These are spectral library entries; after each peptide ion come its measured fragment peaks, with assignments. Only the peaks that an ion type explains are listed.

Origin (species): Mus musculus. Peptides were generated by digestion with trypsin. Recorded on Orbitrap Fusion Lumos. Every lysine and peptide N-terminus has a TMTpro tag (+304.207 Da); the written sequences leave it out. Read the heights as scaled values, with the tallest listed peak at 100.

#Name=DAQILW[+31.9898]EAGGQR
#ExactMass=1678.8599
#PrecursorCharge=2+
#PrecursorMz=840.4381
158.092 <7> y1-17
175.119 <31> y1
186.087 <5> int. GQ
286.150 <6> y2-17
305.214 <19> cleaved tag
400.195 <7> y4-17
417.221 <9> y4
420.242 <37> b1
471.230 <5> y5-17
488.258 <45> y5
491.278 <14> b2
591.341 <8> a3
617.297 <5> y6
619.337 <44> b3
704.426 <6> a4
732.420 <30> b4
818.343 <84> y7-17
835.370 <9> y7
845.507 <20> b5
948.452 <14> y8
1061.537 <15> y9
1063.572 <9> b6
1189.596 <10> y10
1192.619 <13> b7
1242.611 <5> y11-18
1260.632 <100> y11
1263.647 <5> b8
Confidence in the match: strong